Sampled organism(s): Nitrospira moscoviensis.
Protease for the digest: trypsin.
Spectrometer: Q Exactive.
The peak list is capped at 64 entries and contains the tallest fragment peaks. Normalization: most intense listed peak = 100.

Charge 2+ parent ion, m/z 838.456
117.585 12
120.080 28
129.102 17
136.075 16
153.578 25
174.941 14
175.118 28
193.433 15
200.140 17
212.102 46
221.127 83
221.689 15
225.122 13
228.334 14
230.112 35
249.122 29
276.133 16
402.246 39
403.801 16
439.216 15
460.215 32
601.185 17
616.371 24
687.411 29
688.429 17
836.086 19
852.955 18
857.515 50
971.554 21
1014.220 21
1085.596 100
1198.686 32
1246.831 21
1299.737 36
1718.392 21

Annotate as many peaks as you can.
* 1085.60 = y10
* 221.13 = a2
* 857.52 = y8
* 212.10 = QT-H2O internal
* 402.25 = y3
* 1299.74 = y12
* 230.11 = QT internal
* 1198.69 = y11
* 460.22 = b4-H2O
* 249.12 = b2
* 687.41 = y6
* 175.12 = y1
* 120.08 = F immonium
* 616.37 = y5
* 971.55 = y9
* 276.13 = FQ internal

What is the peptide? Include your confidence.
TFQTINNGLATLNIR
Probability correct: 99%
Alternative assignments: none

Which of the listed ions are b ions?
b2.